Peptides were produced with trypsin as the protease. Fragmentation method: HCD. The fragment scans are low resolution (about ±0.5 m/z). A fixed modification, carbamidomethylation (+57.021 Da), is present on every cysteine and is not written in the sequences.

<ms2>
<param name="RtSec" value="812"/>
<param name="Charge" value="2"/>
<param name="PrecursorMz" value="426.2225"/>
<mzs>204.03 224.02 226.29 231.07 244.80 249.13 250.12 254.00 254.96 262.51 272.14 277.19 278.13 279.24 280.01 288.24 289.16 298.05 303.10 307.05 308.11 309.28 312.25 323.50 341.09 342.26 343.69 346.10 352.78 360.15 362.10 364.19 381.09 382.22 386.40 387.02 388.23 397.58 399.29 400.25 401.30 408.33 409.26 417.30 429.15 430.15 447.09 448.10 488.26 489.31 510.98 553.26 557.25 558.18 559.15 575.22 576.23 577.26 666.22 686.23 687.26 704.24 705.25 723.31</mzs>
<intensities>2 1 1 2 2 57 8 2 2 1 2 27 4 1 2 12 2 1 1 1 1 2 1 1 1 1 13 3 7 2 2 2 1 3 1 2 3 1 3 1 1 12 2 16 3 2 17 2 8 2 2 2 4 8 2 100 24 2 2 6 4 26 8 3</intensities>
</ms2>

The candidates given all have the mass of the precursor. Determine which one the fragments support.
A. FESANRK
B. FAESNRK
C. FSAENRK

The peptide is FESANRK (A).

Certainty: confident
Peak assignments: y4^2 (244.80) | a2 (249.13) | b2 (277.19) | y5^2 (288.24) | y6-H2O^2 (343.69) | b3-H2O (346.10) | b3 (364.19) | y3-H2O (399.29) | y4 (488.26) | y4 iso1 (489.31) | y5-H2O (557.25) | y5-NH3 (558.18) | y5-NH3 iso1 (559.15) | y5 (575.22) | y5 iso1 (576.23) | y6-H2O (686.23) | y6 (704.24)